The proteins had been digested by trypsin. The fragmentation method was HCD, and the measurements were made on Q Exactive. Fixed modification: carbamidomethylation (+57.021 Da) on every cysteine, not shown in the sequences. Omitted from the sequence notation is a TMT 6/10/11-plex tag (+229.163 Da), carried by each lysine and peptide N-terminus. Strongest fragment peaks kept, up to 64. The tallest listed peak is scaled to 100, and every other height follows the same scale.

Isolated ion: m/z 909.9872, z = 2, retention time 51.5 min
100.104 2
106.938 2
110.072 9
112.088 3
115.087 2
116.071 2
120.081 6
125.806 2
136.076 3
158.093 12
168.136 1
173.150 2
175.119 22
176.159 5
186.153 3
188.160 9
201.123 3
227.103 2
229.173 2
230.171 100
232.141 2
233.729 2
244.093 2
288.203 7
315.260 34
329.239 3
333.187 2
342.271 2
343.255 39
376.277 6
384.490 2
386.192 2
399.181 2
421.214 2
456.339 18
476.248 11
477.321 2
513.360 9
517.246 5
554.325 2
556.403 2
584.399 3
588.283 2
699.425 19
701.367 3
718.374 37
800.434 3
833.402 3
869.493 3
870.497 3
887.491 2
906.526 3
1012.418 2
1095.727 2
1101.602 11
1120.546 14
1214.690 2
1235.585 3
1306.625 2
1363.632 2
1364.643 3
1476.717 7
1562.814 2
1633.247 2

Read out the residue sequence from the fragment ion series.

A precursor at m/z 909.9872 with charge 2+ means a neutral mass of 1817.960 Da.

The y-ion series, read from the C-terminus, with a start of 19.018 (water plus a proton):
y1 175.119: +156.101 = R
y2 232.141: +57.022 = G
y3 333.187: +101.046 = T
y4 476.248: +143.061 = E(+14.02)
y6 718.374: +242.126 = possibly E + L/I
y7 833.402: +115.028 = D
y(n) 1120.546: +287.144 = possibly M + R, or T + W
y(n) 1235.585: +115.039 = D
y(n) 1306.625: +71.040 = A
y(n) 1363.632: +57.007 = G
y(n) 1476.717: +113.085 = L/I
Subtracting the last y ion from MH+: 342.25 = L/I with the terminal +229.16

b series, N-terminal residue first, counted from a proton (1.007):
b1 343.255: +342.248 = L/I with the terminal +229.16
b2 456.339: +113.084 = L/I
b3 513.360: +57.021 = G
b4 584.399: +71.039 = A
b5 699.425: +115.026 = D
b(n) 1101.602: +402.177 = residues left unassigned
b(n) 1214.690: +113.088 = L/I

Across the two ladders, b 1214.690 to the complement of y 476.248: 129.04 = E

These singly charged ions give only part of the sequence: LLGAD{287.144}DLEE[Methyl]TGR. L = Leu or Ile.

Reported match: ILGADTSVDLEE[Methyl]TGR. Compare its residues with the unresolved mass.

- TSV: calculated 287.148, observed 287.144
Its calculated mass is 1817.957 Da, and the precursor gives 1817.960.

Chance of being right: 0.90
What each peak is: 112.088: imm R-17 | 158.093: y1-17 | 175.119: y1 | 230.171: tag ion | 232.141: y2 | 244.093: int(GAD) | 315.260: a1 | 333.187: y3 | 343.255: b1 | 386.192: int(LEE[Methyl]) | 456.339: b2 | 476.248: y4 | 513.360: b3 | 556.403: a4 | 584.399: b4 | 699.425: b5 | 718.374: y6 | 833.402: y7 | 869.493: b7-18 | 870.497: b7-18 M+1 | 1101.602: b9 | 1120.546: y10 | 1214.690: b10 | 1235.585: y11 | 1306.625: y12 | 1363.632: y13 | 1364.643: y13 M+1 | 1476.717: y14